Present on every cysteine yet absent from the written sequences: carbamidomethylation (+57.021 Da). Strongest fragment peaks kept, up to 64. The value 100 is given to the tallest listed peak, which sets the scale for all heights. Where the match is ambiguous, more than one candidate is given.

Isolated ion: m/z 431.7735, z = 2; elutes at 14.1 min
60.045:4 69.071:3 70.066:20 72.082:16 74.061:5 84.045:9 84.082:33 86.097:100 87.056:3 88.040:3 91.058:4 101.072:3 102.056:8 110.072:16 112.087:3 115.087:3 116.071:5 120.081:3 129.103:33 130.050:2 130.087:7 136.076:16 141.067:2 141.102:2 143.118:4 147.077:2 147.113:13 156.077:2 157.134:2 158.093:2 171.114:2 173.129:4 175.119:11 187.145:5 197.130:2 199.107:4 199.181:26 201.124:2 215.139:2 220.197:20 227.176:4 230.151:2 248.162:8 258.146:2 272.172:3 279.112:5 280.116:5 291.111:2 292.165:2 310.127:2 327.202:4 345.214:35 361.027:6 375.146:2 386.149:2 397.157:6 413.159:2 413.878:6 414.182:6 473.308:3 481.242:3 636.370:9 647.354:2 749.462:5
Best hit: IIYKPTK
Estimated confidence: 99%
Runners-up: none found
Chemical formula: C42H71N9O10; Monoisotopic mass: 861.5324 Da; Matched intensity: 62%; Bond coverage: 6 of 6
Fragment assignments: 70.066 [immonium P]; 74.061 [immonium T]; 84.082 [immonium K-NH3]; 86.097 [immonium L/I]; 129.103 [y1-H2O]; 130.087 [y1-NH3]; 136.076 [immonium Y]; 147.113 [y1]; 171.114 [int(PT-CO)]; 199.107 [int(PT)]; 199.181 [a2]; 227.176 [b2]; 230.151 [y2-H2O]; 248.162 [y2]; 292.165 [int(YK)]; 327.202 [y3-H2O]; 345.214 [y3]; 473.308 [y4]; 636.370 [y5]; 749.462 [y6]

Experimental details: Sample from Plasmodium falciparum D10. Sample conditions: strain: D10; material: asexual erythrocytic stage parasites (saponin-isolated); treatment: anti-HA immunoprecipitation; medium: RPMI1640-albumax in human erythrocytes; time: asynchronous culture; extract: anti-HA immunoprecipitate, in-gel trypsin digest. The sample was digested using trypsin. The mass spectrometer used was Q Exactive HF, with HCD as the fragmentation method.